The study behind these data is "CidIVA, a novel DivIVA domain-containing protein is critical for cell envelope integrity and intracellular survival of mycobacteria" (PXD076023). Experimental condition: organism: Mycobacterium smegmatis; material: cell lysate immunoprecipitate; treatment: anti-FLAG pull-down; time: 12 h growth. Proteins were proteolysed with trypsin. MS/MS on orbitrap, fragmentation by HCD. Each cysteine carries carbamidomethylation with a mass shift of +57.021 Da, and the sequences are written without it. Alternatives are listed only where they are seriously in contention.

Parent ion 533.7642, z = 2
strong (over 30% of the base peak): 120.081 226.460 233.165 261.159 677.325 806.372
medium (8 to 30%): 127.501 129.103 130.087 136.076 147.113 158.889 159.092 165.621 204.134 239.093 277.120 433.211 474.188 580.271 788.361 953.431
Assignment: LFEPFNDGK
Reliability: very strong, 99%
Modifications: none; Formula: C50H71N11O15; Error: +0.7 ppm; Backbone bonds with an ion: 7 of 8; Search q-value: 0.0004
Peaks accounted for: 147.113 -> y1; 204.134 -> y2; 433.211 -> y4; 580.271 -> y5; 677.325 -> y6; 806.372 -> y7; 953.431 -> y8; 261.159 -> b2; 129.103 -> y1-H2O; 130.087 -> y1-NH3; 788.361 -> y7-H2O; 233.165 -> a2; 277.120 -> int. FE; 120.081 -> imm. F